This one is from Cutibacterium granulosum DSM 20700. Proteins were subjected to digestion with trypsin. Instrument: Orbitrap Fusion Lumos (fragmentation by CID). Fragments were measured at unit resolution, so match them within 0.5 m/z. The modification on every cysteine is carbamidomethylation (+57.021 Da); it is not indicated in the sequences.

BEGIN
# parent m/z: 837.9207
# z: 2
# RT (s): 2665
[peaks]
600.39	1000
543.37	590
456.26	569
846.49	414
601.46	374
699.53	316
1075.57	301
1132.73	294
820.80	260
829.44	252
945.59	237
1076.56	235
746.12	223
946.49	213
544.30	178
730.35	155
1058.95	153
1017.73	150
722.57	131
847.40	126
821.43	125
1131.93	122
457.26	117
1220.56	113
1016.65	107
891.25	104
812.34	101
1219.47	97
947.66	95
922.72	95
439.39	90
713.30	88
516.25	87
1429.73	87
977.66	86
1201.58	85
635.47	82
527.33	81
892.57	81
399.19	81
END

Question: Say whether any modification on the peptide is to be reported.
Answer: Reportable modification: yes; oxidation on M10.

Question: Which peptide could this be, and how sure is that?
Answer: AIACGADAVM(+15.99)VGSPLAR (0.99)

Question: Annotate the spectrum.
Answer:
  399.19 b4-17
  439.39 y4-17
  456.26 y4
  457.26 y4 isotope
  516.25 a6
  543.37 y5
  544.30 b6
  600.39 y6
  601.46 y6 isotope
  699.53 y7
  730.35 b8
  746.12 y15^2+
  846.49 y8
  847.40 y8 isotope
  945.59 y9
  1016.65 y10
  1075.57 b11
  1076.56 b11 isotope
  1201.58 b13-18
  1219.47 b13
  1429.73 b15